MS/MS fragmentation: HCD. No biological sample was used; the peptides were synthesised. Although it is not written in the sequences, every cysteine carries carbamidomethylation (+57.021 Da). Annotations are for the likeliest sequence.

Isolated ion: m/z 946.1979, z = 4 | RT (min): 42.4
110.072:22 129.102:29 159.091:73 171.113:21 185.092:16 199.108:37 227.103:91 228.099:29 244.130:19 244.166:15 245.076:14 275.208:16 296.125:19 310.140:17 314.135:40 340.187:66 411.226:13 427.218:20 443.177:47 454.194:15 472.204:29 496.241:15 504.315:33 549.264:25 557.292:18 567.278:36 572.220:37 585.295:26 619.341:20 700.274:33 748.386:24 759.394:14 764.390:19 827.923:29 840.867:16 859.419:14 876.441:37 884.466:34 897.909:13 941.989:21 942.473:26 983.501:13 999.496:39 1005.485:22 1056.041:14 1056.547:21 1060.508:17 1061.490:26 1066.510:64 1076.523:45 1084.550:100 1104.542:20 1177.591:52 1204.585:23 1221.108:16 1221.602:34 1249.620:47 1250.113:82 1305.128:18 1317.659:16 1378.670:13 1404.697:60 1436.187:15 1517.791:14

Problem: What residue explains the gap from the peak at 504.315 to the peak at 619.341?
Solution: Spacing 115.026 -> aspartate (D), residue mass 115.027.

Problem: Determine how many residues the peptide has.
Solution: It contains 34 residues.

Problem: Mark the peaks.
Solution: 110.072 -> H immonium, 129.102 -> y1-H2O, 159.091 -> W immonium, 171.113 -> internal-GI, 185.092 -> internal-SP, 199.108 -> internal-PT, 227.103 -> internal-PE, 228.099 -> b3-H2O, 245.076 -> internal-ED, 275.208 -> y2, 296.125 -> internal-SPE-H2O, 314.135 -> internal-SPE, 340.187 -> internal-PEL, 427.218 -> internal-SPEL, 443.177 -> internal-PTED, 454.194 -> b5-H2O, 472.204 -> b5, 504.315 -> y4, 557.292 -> a6, 567.278 -> b6-H2O, 572.220 -> internal-PTEDE, 585.295 -> b6, 619.341 -> y5, 748.386 -> y6, 759.394 -> y13^2, 827.923 -> y14^2, 859.419 -> y7-NH3, 876.441 -> y7, 884.466 -> y15^2, 941.989 -> y16^2, 999.496 -> y17^2, 1005.485 -> y8, 1056.041 -> y18^2, 1056.547 -> y18^2+i, 1066.510 -> y28^3, 1076.523 -> y9, 1084.550 -> y19^2, 1177.591 -> y20^2, 1204.585 -> y10, 1221.108 -> y21^2, 1221.602 -> y21^2+i, 1249.620 -> y22^2, 1250.113 -> y22^2+i, 1305.128 -> y23-NH3^2, 1317.659 -> y11, 1404.697 -> y12, 1517.791 -> y13

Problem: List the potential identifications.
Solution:
  ASSPELPTEDEQGSWGIDDLHISLQAEQEDTQKK | 99%

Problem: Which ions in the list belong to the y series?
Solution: y2, y4, y5, y6, y7, y8, y9, y10, y11, y12, y13, y14, y15, y16, y17, y18, y19, y20, y21, y22 and y28.